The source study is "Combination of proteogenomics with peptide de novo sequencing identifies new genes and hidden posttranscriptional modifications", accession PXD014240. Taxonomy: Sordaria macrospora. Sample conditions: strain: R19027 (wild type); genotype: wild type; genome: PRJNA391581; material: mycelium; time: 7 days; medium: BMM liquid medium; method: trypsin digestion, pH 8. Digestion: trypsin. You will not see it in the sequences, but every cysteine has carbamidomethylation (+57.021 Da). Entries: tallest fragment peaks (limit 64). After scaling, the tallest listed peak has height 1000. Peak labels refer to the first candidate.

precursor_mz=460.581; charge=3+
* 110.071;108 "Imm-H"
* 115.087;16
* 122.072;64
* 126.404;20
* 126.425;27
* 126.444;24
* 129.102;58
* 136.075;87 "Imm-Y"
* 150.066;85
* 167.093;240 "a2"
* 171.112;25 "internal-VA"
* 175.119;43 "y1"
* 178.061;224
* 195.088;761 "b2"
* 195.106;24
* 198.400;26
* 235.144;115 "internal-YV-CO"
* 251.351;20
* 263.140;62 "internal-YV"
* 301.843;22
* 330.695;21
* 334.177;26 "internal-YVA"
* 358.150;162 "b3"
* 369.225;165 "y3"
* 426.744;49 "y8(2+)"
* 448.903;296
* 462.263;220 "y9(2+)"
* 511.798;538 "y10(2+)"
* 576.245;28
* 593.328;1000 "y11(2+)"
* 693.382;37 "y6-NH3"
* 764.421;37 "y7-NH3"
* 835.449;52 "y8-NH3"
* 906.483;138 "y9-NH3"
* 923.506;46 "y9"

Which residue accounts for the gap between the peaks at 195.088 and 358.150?
Measured gap 163.062 versus residue mass 163.063: a match to tyrosine (Y).

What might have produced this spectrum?
#1 GHYVAAANARPPR (prob. 99%)

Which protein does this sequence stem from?
Pyruvate decarboxylase (SMACR_03633, A0A8S9A2M8), residues 364 to 376.

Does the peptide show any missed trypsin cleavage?
No missed sites.

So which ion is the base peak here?
The ion observed at m/z 593.328 is y11(2+). It represents the last 11 residues (YVAAANARPPR), charge 2+.

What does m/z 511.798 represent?
m/z 511.798 = y10(2+); the last 10 residues (VAAANARPPR), charge 2+.